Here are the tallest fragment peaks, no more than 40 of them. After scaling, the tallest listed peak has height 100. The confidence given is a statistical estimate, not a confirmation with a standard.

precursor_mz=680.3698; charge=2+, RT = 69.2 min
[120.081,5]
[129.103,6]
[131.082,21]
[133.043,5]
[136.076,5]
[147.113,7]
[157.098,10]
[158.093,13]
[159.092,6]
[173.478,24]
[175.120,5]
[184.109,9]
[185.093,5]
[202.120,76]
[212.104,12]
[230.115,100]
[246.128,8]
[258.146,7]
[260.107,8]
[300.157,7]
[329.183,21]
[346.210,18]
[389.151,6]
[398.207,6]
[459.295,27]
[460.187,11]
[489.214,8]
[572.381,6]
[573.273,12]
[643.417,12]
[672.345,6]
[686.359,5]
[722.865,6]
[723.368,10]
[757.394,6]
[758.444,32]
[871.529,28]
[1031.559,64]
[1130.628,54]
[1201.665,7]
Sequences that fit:
1. [Carbamidomethyl]-TAVC[Carbamidomethyl]IDAILAQK (0.85)
Modifications: carbamidomethylation on the N-terminus and carbamidomethylation on C4
Molecular formula: C58H102N16O19S
Precursor error: +1.7 ppm
Backbone bonds with an ion: 10 of 11
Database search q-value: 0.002
Protein match: ATP synthase subunit alpha (atpA, Q72E02)
Position in protein: 176-187
Order not shown by the fragments: A10-Q11
Interpreted peaks:
230.115	b2
202.120	a2
1031.559	y9
1130.628	y10
758.444	y7
871.529	y8
459.295	y4
329.183	b3
131.082	a1
346.210	y3
212.104	b2-H2O
643.417	y6
460.187	internal-C[Carbamidomethyl]IDA
260.107	internal-VC[Carbamidomethyl]
489.214	b4
1201.665	y11
300.157	internal-IDA
258.146	y2-NH3
147.113	y1
389.151	internal-C[Carbamidomethyl]ID
129.103	y1-H2O
572.381	y5
133.043	imm(C(cam))

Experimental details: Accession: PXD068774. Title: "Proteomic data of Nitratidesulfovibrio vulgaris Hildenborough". Species sampled: Nitratidesulfovibrio vulgaris str. Hildenborough. The study examines how the sulfonamide antibiotic sulfamethoxazole (SMX) affects the physiology and proteome of the sulfate-reducing bacterium Nitratidesulfovibrio vulgaris Hildenborough, which transforms SMX anaerobically. Triplicate cultures grown on hydrogen plus acetate with sulfate, with or without 100 µM SMX, and SMX cultures grown with lactate and sulfate were harvested in stationary phase for label-free shotgun proteomics. Sample conditions: strain: Hildenborough DSM 644; material: whole cell pellet; treatment: no sulfamethoxazole; dose: 0 µM; medium: hydrogen, acetate, sulfate; time: day 31, late stationary phase; extract: tryptic digest of crude extract. Protein digestion was performed with trypsin. Measured on Orbitrap Fusion (HCD).